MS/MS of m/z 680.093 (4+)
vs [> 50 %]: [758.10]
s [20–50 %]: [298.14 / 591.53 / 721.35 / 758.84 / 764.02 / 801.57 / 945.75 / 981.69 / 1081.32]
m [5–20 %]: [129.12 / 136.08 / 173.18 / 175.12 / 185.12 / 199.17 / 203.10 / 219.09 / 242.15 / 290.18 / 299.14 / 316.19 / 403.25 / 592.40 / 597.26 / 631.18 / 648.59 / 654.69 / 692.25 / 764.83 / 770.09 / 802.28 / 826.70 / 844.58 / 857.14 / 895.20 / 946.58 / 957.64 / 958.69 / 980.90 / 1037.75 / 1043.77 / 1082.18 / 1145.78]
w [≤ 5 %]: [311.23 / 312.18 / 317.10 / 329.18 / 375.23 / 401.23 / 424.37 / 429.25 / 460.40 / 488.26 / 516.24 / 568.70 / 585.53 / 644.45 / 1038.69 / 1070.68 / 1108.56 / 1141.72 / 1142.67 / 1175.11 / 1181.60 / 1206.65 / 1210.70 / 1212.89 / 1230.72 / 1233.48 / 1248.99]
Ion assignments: 175.12 (y1) | 185.12 (b2-H2O) | 203.10 (b2) | 298.14 (b3-H2O) | 316.19 (b3) | 401.23 (a4) | 429.25 (b4) | 597.26 (y15+++) | 644.45 (b6) | 654.69 (y17+++ or b12++) | 692.25 (y6) | 721.35 (y19+++) | 758.10 (y20-H2O+++ or y20-NH3+++) | 764.02 (y20+++) | 770.09 (y13++) | 801.57 (y21+++) | 826.70 (y14++) | 895.20 (y15++) | 945.75 (y16++) | 980.90 (y17++) | 1037.75 (y18++) | 1081.32 (y19++) | 1181.60 (y10)
Putative peptide: DSLIQSLATHLELDGFERGPFSER, 99%
Modifications: none; Elemental formula: C119H185N33O40; Backbone bonds with an ion: 13 of 23; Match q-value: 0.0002; From protein: DNA repair protein RAD50 (Rad50, P70388); Protein positions: 368-391; Taxon: Mus musculus; Precursor neutral mass: 2716.343 Da; Order not fixed by the main ion series: D1-S2, E12-D14, G15-R18, G19-E23

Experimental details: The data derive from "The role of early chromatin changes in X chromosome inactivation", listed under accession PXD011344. Sample from Mus musculus. Sample conditions: strain: TX1072 female embryonic stem cell line or derived clone; material: embryonic stem cell nuclear extract; extract: anti-FLAG immunoprecipitation, on-bead digest. Proteolytic enzyme: trypsin. Instrument: Orbitrap Fusion; fragmentation: HCD. Fragment tolerance: 0.5 m/z.